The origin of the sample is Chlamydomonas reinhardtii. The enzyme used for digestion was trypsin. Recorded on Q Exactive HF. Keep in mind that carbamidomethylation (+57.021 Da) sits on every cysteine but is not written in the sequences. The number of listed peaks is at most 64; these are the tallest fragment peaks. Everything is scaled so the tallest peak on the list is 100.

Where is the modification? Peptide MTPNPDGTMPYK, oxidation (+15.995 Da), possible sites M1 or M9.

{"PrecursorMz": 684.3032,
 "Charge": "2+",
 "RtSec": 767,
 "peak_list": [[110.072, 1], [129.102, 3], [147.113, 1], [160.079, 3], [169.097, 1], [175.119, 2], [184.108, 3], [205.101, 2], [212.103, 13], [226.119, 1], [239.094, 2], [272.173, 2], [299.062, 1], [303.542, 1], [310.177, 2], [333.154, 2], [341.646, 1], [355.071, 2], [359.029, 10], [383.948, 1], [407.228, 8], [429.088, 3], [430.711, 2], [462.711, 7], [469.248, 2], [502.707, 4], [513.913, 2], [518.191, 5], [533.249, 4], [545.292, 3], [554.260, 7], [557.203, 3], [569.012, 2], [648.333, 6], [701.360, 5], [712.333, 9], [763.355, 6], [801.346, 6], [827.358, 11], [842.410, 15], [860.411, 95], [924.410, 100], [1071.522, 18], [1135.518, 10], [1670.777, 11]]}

The peptide is MTPNPDGTM[Oxidation]PYK; the site is M9. y7 at 827.358, y8 at 924.410 and y10 at 1135.518 will fit M9 but will not fit M1.

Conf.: 99%
Fragment assignments: 924.410 -> y8, 860.411 -> y8-CH4SO, 827.358 -> y7, 1135.518 -> y10, 712.333 -> y6, 407.228 -> y3, 554.260 -> y4, 462.711 -> y8(2+), 648.333 -> y6-CH4SO, 518.191 -> internal PDGTM[Oxidation], 129.102 -> y1-H2O, 430.711 -> y8-CH4SO(2+), 205.101 -> a2, 310.177 -> y2, 147.113 -> y1